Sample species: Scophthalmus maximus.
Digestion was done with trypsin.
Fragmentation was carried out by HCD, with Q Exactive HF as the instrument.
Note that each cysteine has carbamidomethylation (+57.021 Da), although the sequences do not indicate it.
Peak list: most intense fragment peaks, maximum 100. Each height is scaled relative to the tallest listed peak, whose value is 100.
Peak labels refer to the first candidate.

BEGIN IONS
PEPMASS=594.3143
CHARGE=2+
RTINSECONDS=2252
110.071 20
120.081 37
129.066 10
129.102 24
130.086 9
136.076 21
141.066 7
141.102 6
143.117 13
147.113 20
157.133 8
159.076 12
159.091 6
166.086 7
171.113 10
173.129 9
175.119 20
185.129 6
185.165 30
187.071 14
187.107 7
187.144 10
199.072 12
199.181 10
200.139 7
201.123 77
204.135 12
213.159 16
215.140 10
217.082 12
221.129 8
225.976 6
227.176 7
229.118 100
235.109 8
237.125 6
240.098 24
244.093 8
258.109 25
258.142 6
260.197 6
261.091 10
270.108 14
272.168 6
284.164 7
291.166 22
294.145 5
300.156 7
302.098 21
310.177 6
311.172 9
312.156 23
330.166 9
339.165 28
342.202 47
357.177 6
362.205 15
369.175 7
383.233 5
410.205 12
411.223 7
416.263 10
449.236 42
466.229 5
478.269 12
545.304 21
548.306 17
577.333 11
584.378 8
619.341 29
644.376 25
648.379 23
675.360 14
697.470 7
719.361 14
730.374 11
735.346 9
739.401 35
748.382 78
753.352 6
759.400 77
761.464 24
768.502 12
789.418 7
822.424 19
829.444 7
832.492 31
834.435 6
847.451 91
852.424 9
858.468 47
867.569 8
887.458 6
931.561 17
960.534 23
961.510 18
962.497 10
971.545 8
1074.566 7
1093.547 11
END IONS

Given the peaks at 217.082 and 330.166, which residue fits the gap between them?
Delta = 113.084; match: leucine or isoleucine (L/I) (residue mass 113.084).

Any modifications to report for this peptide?
Negative.

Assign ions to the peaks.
[(175.119, "y1"), (199.072, "b2-H2O"), (217.082, "b2"), (312.156, "b3-H2O"), (330.166, "b3"), (411.223, "b4-H2O"), (416.263, "y4"), (545.304, "y5"), (644.376, "y6"), (759.400, "y7"), (858.468, "y8"), (971.545, "y9")]

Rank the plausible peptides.
ESIVDVEAAVR (prob. 0.99)
Likely also present: EQVALAVAM[Oxidation]IK, 2+, precursor 594.84. Ions: y1 147.113, b2 258.109, y2 260.197, b3 357.177, y4 478.269, y6 648.379, y7 761.464, y8 832.492, y9 931.561